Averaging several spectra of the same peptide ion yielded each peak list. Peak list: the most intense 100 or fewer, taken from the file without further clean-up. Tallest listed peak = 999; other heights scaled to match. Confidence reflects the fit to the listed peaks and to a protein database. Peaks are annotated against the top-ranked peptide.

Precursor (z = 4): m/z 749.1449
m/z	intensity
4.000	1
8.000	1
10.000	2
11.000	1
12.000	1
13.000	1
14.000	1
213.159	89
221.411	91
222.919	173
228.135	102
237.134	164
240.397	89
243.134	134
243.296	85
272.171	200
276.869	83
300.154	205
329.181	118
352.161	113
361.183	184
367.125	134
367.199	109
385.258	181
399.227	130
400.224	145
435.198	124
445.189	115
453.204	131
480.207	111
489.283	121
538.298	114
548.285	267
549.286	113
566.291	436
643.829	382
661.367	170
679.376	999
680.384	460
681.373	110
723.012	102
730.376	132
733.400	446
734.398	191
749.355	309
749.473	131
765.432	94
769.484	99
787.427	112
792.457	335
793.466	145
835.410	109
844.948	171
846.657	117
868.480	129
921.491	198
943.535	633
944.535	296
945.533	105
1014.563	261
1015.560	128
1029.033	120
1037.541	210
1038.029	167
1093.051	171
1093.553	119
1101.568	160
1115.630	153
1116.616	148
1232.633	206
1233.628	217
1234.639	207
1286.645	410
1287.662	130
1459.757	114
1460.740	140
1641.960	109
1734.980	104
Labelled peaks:
| m/z | ion |
|---|---|
| 361.183 | y(3) |
| 489.283 | y(4) |
| 733.400 | y(6) |
| 367.199 | y(6)²⁺ |
| 943.535 | y(8) |
| 1014.563 | y(9) |
| 1115.630 | y(10) |
| 1459.757 | y(13) |
| 730.376 | y(13)²⁺ |
| 1101.568 | y(20)²⁺ |
| 237.134 | b(2) |
| 352.161 | b(3) |
| 453.204 | b(4) |
| 566.291 | b(5) |
| 679.376 | b(6) |
| 792.457 | b(7) |
| 921.491 | b(8) |
| 835.410 | y(15)-NH3²⁺ |
| 1093.051 | y(20)-NH3²⁺ |
| 435.198 | b(4)-H2O |
| 548.285 | b(5)-H2O |
| 661.367 | b(6)-H2O |
| 538.298 | a(5) |
| 228.135 | internal LN |
| 243.134 | internal LE |
| 329.181 | internal TLN |
| 549.286 | b(5)-H2O+i |
| 680.384 | b(6)+i |
| 734.398 | y(6)+i |
| 793.466 | b(7)+i |
| 944.535 | y(8)+i |
| 945.533 | y(8)+2i |
| 1015.560 | y(9)+i |
| 1093.553 | y(20)-NH3²⁺+i |
| 1116.616 | y(10)+i |
| 1460.740 | y(13)+i |
Peptide candidates:
1) HVDTILLEN[+0.9840]GTLNLTDQTAPLPFKADR [80%]
2) HVDTILLENGTLN[+0.9840]LTDQTAPLPFKADR [20%]
The peaks do not settle the modification site.
Protein match: AsmA family protein YicH (yicH, P31433)

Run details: organism=Escherichia coli. Fragmented by HCD.